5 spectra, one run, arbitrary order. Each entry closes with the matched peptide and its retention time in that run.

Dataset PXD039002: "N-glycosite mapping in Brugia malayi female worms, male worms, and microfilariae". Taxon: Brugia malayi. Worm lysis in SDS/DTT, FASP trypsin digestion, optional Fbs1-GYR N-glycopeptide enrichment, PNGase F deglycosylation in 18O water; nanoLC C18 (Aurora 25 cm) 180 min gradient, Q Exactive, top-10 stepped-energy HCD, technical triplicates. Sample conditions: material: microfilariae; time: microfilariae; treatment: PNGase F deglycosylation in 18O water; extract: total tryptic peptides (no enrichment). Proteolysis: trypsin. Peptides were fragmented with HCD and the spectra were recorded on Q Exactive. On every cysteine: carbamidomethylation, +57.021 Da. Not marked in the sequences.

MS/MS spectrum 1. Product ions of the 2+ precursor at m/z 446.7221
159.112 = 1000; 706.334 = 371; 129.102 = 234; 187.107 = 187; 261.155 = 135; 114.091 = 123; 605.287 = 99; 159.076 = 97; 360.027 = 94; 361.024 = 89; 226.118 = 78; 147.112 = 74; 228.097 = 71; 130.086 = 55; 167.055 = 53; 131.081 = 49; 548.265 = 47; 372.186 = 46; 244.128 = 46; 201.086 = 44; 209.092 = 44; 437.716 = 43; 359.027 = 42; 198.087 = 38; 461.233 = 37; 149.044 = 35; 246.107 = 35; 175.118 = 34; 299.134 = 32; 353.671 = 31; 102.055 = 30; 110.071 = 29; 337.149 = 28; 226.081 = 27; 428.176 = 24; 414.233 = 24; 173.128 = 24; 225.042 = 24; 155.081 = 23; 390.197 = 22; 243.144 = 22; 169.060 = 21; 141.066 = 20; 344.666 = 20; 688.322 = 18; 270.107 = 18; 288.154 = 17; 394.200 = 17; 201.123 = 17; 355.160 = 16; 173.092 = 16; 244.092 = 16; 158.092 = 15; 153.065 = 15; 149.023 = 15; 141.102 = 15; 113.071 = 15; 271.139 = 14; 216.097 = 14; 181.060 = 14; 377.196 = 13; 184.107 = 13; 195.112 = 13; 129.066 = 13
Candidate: SVTGSAENK
Posterior probability: 99%
Close rivals: -
Ions assigned:
159.112 = 1000 [a2]; 706.334 = 371 [y7]; 129.102 = 234 [y1-H2O]; 187.107 = 187 [b2]; 261.155 = 135 [y2]; 114.091 = 123 [?]; 605.287 = 99 [y6]; 159.076 = 97 [internal TG]; 360.027 = 94 [?]; 361.024 = 89 [?]; 226.118 = 78 [?]; 147.112 = 74 [y1]; 228.097 = 71 [internal TGS-H2O]; 130.086 = 55 [y1-NH3]; 167.055 = 53 [?]; 131.081 = 49 [internal TG-CO]; 548.265 = 47 [y5]; 372.186 = 46 [y3-H2O]; 244.128 = 46 [y2-NH3]; 201.086 = 44 [internal AE]; 209.092 = 44 [?]; 437.716 = 43 [p-H2O²⁺]; 359.027 = 42 [?]; 198.087 = 38 [internal GSA-H2O]; 461.233 = 37 [y4]; 149.044 = 35 [?]; 246.107 = 35 [internal TGS]; 175.118 = 34 [?]; 299.134 = 32 [?]; 353.671 = 31 [y7²⁺]; 102.055 = 30 [imm E]; 110.071 = 29 [?]; 337.149 = 28 [?]; 226.081 = 27 [internal EN-H2O]; 428.176 = 24 [?]; 414.233 = 24 [?]; 173.128 = 24 [internal VT-CO]; 225.042 = 24 [?]; 155.081 = 23 [?]; 390.197 = 22 [y3]; 243.144 = 22 [y2-H2O]; 169.060 = 21 [?]; 141.066 = 20 [internal TG-H2O]; 344.666 = 20 [y7-H2O²⁺]; 688.322 = 18 [y7-H2O]; 270.107 = 18 [?]; 288.154 = 17 [b3]; 394.200 = 17 [y8-H2O²⁺]; 201.123 = 17 [internal VT]; 355.160 = 16 [?]; 173.092 = 16 [internal AE-CO]; 244.092 = 16 [internal EN]; 158.092 = 15 [?]; 153.065 = 15 [?]; 149.023 = 15 [?]; 141.102 = 15 [?]; 113.071 = 15 [?]; 271.139 = 14 [?]; 216.097 = 14 [internal GSA]; 181.060 = 14 [?]; 377.196 = 13 [?]; 184.107 = 13 [?]; 195.112 = 13 [?]; 129.066 = 13 [?]
tR = 15.7 min

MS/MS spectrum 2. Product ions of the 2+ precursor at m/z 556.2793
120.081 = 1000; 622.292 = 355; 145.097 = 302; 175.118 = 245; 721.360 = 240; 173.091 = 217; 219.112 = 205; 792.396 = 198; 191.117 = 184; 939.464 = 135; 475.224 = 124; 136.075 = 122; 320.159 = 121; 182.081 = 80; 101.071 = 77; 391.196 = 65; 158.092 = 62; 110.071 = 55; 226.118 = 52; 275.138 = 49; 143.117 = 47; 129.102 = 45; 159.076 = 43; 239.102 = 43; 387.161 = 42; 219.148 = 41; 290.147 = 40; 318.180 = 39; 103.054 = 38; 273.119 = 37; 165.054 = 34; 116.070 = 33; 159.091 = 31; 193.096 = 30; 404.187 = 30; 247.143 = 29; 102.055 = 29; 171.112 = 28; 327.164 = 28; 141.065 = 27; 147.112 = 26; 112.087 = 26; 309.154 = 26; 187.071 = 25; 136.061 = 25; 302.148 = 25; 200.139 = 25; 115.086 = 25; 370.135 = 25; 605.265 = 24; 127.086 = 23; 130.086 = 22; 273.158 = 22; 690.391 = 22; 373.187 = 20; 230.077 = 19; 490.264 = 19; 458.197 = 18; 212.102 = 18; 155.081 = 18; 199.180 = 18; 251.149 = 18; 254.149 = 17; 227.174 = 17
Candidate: TAFAVFANDR
Posterior probability: 99%
Close rivals: -
Ions assigned:
120.081 = 1000 [imm F]; 622.292 = 355 [y5]; 145.097 = 302 [a2]; 175.118 = 245 [y1]; 721.360 = 240 [y6]; 173.091 = 217 [b2]; 219.112 = 205 [internal AF]; 792.396 = 198 [y7]; 191.117 = 184 [internal AF-CO]; 939.464 = 135 [y8]; 475.224 = 124 [y4]; 136.075 = 122 [?]; 320.159 = 121 [b3]; 182.081 = 80 [?]; 101.071 = 77 [?]; 391.196 = 65 [b4]; 158.092 = 62 [y1-NH3]; 110.071 = 55 [?]; 226.118 = 52 [?]; 275.138 = 49 [?]; 143.117 = 47 [internal AV-CO]; 129.102 = 45 [?]; 159.076 = 43 [?]; 239.102 = 43 [?]; 387.161 = 42 [y3-NH3]; 219.148 = 41 [internal VF-CO]; 290.147 = 40 [y2]; 318.180 = 39 [internal FAV]; 103.054 = 38 [?]; 273.119 = 37 [y2-NH3]; 165.054 = 34 [?]; 116.070 = 33 [?]; 159.091 = 31 [?]; 193.096 = 30 [?]; 404.187 = 30 [y3]; 247.143 = 29 [internal VF]; 102.055 = 29 [?]; 171.112 = 28 [internal AV]; 327.164 = 28 [?]; 141.065 = 27 [?]; 147.112 = 26 [?]; 112.087 = 26 [imm R-NH3]; 309.154 = 26 [?]; 187.071 = 25 [?]; 136.061 = 25 [?]; 302.148 = 25 [b3-H2O]; 200.139 = 25 [?]; 115.086 = 25 [?]; 370.135 = 25 [?]; 605.265 = 24 [y5-NH3]; 127.086 = 23 [?]; 130.086 = 22 [?]; 273.158 = 22 [?]; 690.391 = 22 [?]; 373.187 = 20 [b4-H2O]; 230.077 = 19 [internal ND]; 490.264 = 19 [b5]; 458.197 = 18 [y4-NH3]; 212.102 = 18 [?]; 155.081 = 18 [b2-H2O]; 199.180 = 18 [?]; 251.149 = 18 [?]; 254.149 = 17 [?]; 227.174 = 17 [?]
tR = 61.4 min

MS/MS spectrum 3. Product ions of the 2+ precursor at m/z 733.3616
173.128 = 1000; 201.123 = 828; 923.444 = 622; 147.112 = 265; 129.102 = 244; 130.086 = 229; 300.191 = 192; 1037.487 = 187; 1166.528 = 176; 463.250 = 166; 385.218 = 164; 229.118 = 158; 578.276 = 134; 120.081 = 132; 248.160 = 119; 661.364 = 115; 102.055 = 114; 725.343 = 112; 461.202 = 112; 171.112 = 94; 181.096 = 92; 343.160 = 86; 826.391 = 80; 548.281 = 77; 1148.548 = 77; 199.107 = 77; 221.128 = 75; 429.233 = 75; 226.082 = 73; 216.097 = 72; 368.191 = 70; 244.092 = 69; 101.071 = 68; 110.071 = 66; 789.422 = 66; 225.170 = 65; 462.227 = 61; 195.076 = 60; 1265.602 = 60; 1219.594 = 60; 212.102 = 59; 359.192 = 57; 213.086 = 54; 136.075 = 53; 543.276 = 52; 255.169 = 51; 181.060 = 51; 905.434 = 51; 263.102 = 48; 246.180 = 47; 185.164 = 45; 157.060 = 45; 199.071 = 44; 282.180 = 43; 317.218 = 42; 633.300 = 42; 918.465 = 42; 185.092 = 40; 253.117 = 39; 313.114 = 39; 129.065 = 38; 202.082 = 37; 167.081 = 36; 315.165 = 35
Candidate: SLVENPTFDSQTK
Posterior probability: 99%
Close rivals: -
Ions assigned:
173.128 = 1000 [a2]; 201.123 = 828 [b2]; 923.444 = 622 [y8]; 147.112 = 265 [y1]; 129.102 = 244 [y1-H2O]; 130.086 = 229 [y1-NH3]; 300.191 = 192 [b3]; 1037.487 = 187 [y9]; 1166.528 = 176 [y10]; 463.250 = 166 [y4]; 385.218 = 164 [?]; 229.118 = 158 [internal VE]; 578.276 = 134 [y5]; 120.081 = 132 [imm F]; 248.160 = 119 [y2]; 661.364 = 115 [?]; 102.055 = 114 [imm E]; 725.343 = 112 [y6]; 461.202 = 112 [internal PTFD]; 171.112 = 94 [internal PT-CO]; 181.096 = 92 [internal PT-H2O]; 343.160 = 86 [internal VEN]; 826.391 = 80 [y7]; 548.281 = 77 [?]; 1148.548 = 77 [?]; 199.107 = 77 [internal PT]; 221.128 = 75 [?]; 429.233 = 75 [b4]; 226.082 = 73 [internal EN-H2O]; 216.097 = 72 [internal SQ]; 368.191 = 70 [?]; 244.092 = 69 [internal EN]; 101.071 = 68 [imm Q]; 110.071 = 66 [?]; 789.422 = 66 [?]; 225.170 = 65 [?]; 462.227 = 61 [y8²⁺]; 195.076 = 60 [?]; 1265.602 = 60 [y11]; 1219.594 = 60 [?]; 212.102 = 59 [internal NP]; 359.192 = 57 [y3-NH3]; 213.086 = 54 [?]; 136.075 = 53 [?]; 543.276 = 52 [b5]; 255.169 = 51 [?]; 181.060 = 51 [?]; 905.434 = 51 [y8-H2O]; 263.102 = 48 [internal FD]; 246.180 = 47 [?]; 185.164 = 45 [?]; 157.060 = 45 [?]; 199.071 = 44 [?]; 282.180 = 43 [b3-H2O]; 317.218 = 42 [?]; 633.300 = 42 [y11²⁺]; 918.465 = 42 [?]; 185.092 = 40 [?]; 253.117 = 39 [?]; 313.114 = 39 [?]; 129.065 = 38 [?]; 202.082 = 37 [?]; 167.081 = 36 [?]; 315.165 = 35 [?]
tR = 52.5 min

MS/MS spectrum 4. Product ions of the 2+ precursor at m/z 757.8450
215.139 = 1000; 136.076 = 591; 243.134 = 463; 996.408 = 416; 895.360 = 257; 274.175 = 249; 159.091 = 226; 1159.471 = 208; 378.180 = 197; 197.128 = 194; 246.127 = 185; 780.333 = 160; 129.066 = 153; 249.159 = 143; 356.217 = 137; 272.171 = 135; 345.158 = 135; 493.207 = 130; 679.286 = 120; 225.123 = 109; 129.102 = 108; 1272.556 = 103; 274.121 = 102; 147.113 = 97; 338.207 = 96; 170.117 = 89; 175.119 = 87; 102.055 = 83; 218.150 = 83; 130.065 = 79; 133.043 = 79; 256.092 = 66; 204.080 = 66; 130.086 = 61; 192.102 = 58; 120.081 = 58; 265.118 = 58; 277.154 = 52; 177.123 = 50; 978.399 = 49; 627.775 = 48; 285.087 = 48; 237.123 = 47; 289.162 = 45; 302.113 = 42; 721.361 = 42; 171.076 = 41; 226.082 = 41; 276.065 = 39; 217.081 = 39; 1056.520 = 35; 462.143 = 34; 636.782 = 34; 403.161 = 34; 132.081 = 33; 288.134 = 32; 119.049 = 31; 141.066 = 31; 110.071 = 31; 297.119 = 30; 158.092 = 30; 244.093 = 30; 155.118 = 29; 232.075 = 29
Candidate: EILYTN[Deamidated]TWDCAK
Posterior probability: 99%
Close rivals: -
Ions assigned:
215.139 = 1000 [a2]; 136.076 = 591 [imm Y]; 243.134 = 463 [b2]; 996.408 = 416 [y8]; 895.360 = 257 [y7]; 274.175 = 249 [?]; 159.091 = 226 [imm W]; 1159.471 = 208 [y9]; 378.180 = 197 [y3]; 197.128 = 194 [?]; 246.127 = 185 [?]; 780.333 = 160 [y6]; 129.066 = 153 [?]; 249.159 = 143 [internal LY-CO]; 356.217 = 137 [b3]; 272.171 = 135 [?]; 345.158 = 135 [?]; 493.207 = 130 [y4]; 679.286 = 120 [y5]; 225.123 = 109 [b2-H2O]; 129.102 = 108 [y1-H2O]; 1272.556 = 103 [y10]; 274.121 = 102 [?]; 147.113 = 97 [y1]; 338.207 = 96 [b3-H2O]; 170.117 = 89 [?]; 175.119 = 87 [?]; 102.055 = 83 [a1]; 218.150 = 83 [y2]; 130.065 = 79 [?]; 133.043 = 79 [imm C(cam)]; 256.092 = 66 [?]; 204.080 = 66 [internal CA-CO]; 130.086 = 61 [y1-NH3]; 192.102 = 58 [?]; 120.081 = 58 [?]; 265.118 = 58 [internal YT]; 277.154 = 52 [internal LY]; 177.123 = 50 [?]; 978.399 = 49 [y8-H2O]; 627.775 = 48 [y10-H2O²⁺]; 285.087 = 48 [?]; 237.123 = 47 [internal YT-CO]; 289.162 = 45 [?]; 302.113 = 42 [internal WD]; 721.361 = 42 [?]; 171.076 = 41 [?]; 226.082 = 41 [?]; 276.065 = 39 [internal DC]; 217.081 = 39 [internal TN[Deamidated]]; 1056.520 = 35 [?]; 462.143 = 34 [internal WDC]; 636.782 = 34 [y10²⁺]; 403.161 = 34 [internal N[Deamidated]TW]; 132.081 = 33 [?]; 288.134 = 32 [internal TW]; 119.049 = 31 [?]; 141.066 = 31 [?]; 110.071 = 31 [?]; 297.119 = 30 [?]; 158.092 = 30 [?]; 244.093 = 30 [?]; 155.118 = 29 [?]; 232.075 = 29 [internal CA]
tR = 69.0 min

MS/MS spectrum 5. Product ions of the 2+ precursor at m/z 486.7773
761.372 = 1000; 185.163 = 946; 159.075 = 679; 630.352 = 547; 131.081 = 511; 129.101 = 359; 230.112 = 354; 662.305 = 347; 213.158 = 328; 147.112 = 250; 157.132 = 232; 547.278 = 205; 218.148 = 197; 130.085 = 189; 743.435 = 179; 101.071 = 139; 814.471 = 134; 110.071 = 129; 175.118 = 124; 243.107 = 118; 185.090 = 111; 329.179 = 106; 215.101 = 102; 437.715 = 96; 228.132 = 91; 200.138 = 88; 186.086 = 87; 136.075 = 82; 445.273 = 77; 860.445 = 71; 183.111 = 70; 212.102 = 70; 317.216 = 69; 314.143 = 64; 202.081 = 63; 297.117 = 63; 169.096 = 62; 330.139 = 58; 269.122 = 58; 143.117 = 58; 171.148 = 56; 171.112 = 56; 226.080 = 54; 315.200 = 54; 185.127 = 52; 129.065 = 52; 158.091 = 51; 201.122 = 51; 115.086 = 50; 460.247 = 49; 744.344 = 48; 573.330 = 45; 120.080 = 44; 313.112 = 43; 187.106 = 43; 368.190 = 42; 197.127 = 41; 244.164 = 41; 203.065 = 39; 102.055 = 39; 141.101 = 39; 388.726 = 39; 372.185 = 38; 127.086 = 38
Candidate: SAAIGQGAVAK
Posterior probability: 99%
Close rivals: -
Ions assigned:
761.372 = 1000 [?]; 185.163 = 946 [?]; 159.075 = 679 [b2]; 630.352 = 547 [y7]; 131.081 = 511 [a2]; 129.101 = 359 [y1-H2O]; 230.112 = 354 [b3]; 662.305 = 347 [?]; 213.158 = 328 [?]; 147.112 = 250 [y1]; 157.132 = 232 [?]; 547.278 = 205 [?]; 218.148 = 197 [y2]; 130.085 = 189 [y1-NH3]; 743.435 = 179 [y8]; 101.071 = 139 [imm Q]; 814.471 = 134 [y9]; 110.071 = 129 [?]; 175.118 = 124 [?]; 243.107 = 118 [internal GQG]; 185.090 = 111 [?]; 329.179 = 106 [?]; 215.101 = 102 [?]; 437.715 = 96 [?]; 228.132 = 91 [internal GAV]; 200.138 = 88 [y2-H2O]; 186.086 = 87 [?]; 136.075 = 82 [?]; 445.273 = 77 [y5]; 860.445 = 71 [?]; 183.111 = 70 [?]; 212.102 = 70 [b3-H2O]; 317.216 = 69 [y3]; 314.143 = 64 [internal GQGA]; 202.081 = 63 [?]; 297.117 = 63 [?]; 169.096 = 62 [?]; 330.139 = 58 [?]; 269.122 = 58 [?]; 143.117 = 58 [?]; 171.148 = 56 [?]; 171.112 = 56 [?]; 226.080 = 54 [?]; 315.200 = 54 [?]; 185.127 = 52 [?]; 129.065 = 52 [?]; 158.091 = 51 [?]; 201.122 = 51 [y2-NH3]; 115.086 = 50 [?]; 460.247 = 49 [?]; 744.344 = 48 [?]; 573.330 = 45 [y6]; 120.080 = 44 [?]; 313.112 = 43 [?]; 187.106 = 43 [?]; 368.190 = 42 [?]; 197.127 = 41 [?]; 244.164 = 41 [?]; 203.065 = 39 [?]; 102.055 = 39 [?]; 141.101 = 39 [?]; 388.726 = 39 [?]; 372.185 = 38 [?]; 127.086 = 38 [?]
tR = 29.3 min